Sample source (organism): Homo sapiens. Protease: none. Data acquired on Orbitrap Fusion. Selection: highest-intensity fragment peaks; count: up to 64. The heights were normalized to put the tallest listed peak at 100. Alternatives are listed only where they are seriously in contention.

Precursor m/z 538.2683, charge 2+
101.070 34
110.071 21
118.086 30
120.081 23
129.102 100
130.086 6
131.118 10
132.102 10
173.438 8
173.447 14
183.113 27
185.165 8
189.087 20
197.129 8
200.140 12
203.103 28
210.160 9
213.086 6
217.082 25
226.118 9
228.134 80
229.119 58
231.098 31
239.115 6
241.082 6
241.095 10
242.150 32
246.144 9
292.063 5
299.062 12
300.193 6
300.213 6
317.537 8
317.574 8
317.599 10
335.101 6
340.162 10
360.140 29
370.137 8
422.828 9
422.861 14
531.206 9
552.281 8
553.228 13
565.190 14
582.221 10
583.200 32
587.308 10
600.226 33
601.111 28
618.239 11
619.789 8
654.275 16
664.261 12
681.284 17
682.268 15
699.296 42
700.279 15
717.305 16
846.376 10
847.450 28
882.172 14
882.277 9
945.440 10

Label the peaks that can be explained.
y1 118.09, y2 246.14, b2 231.10, b3 360.14, b5 531.21, b6 618.24, b7 717.31, y2-H2O 228.13, y2-NH3 229.12, b2-H2O 213.09, b6-H2O 600.23, b7-H2O 699.30, b7-NH3 700.28, a2 203.10, internal-SVL 300.19, immonium Q 101.07

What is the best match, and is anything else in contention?
TEENGSVLQV
Match probability: 99%
Alternative assignments: none

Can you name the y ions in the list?
y1 and y2.

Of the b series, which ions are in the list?
b2, b3, b5, b6 and b7.

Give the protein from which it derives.
N-sulphoglucosamine sulphohydrolase (SGSH, P51688), residues 139 to 148.

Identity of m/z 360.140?
You are looking at b3 at m/z 360.140, which corresponds to the first 3 residues (TEE), charge 1+.